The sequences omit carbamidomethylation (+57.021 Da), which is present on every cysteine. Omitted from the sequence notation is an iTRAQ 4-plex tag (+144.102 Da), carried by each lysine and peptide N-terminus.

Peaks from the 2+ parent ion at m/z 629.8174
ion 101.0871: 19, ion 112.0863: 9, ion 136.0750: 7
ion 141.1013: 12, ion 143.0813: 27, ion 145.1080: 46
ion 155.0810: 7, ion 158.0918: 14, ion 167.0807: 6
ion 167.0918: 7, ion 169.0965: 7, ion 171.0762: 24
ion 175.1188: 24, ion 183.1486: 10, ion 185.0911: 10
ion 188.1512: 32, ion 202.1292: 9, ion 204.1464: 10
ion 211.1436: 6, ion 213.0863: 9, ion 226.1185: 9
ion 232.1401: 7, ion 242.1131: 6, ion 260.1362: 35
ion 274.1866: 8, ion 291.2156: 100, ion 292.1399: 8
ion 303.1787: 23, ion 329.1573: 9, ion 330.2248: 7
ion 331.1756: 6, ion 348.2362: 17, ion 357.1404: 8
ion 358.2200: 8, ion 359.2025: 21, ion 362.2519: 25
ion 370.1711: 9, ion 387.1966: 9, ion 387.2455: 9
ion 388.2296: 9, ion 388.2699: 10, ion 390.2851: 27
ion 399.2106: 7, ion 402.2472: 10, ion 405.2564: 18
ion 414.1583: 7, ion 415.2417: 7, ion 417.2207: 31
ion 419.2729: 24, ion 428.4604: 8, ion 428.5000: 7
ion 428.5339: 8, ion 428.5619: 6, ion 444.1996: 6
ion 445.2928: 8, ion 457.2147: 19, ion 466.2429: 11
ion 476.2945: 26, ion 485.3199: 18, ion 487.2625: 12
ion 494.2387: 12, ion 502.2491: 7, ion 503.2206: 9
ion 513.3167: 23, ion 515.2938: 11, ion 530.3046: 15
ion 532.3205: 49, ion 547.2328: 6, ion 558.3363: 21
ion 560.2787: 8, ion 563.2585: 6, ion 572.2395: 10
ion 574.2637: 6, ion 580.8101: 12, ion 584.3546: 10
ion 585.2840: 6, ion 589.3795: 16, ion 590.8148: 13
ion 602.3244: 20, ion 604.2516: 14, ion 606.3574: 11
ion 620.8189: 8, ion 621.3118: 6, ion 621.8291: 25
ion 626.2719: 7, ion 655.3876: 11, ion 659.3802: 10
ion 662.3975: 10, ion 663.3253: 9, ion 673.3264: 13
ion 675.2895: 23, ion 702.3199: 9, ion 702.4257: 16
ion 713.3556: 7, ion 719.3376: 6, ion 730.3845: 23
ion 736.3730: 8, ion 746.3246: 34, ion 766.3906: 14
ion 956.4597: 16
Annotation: 145.1080 is tag ion; 746.3246 is y7; 175.1188 is y1; 303.1787 is b2; 513.3167 is b4; 675.2895 is y6; 485.3199 is a4; 956.4597 is y9; 158.0918 is y1-NH3; 604.2516 is y5; 655.3876 is b6; 204.1464 is a1; 584.3546 is b5; 112.0863 is R-NH3 immonium; 387.1966 is y3; 370.1711 is y3-NH3; 620.8189 is precursor-H2O++; 232.1401 is b1; 621.3118 is precursor-NH3++; 547.2328 is y4
Peptide call: SAPLAAGCPDR
ID confidence: 99%
Next best: none in contention
Modifications: only the fixed ones; Elemental formula: C49[13C]3H87N16[15N]O17S; Mass error: -4.4 ppm; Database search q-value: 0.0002; Protein match: Serine protease HTRA1 (HTRA1, Q92743); Position in protein: 30-40; Species: Homo sapiens; Order taken from the database: P3-L4, P9-D10

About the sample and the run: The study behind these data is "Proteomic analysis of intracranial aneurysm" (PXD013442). Sample: Homo sapiens. Conditions of this sample: material: brain vessel tissue; groups in itraq mix: control and three intracranial aneurysm subgroups (pooled). Protease for the digest: trypsin. Peptides were fragmented with HCD and the spectra were recorded on LTQ Orbitrap.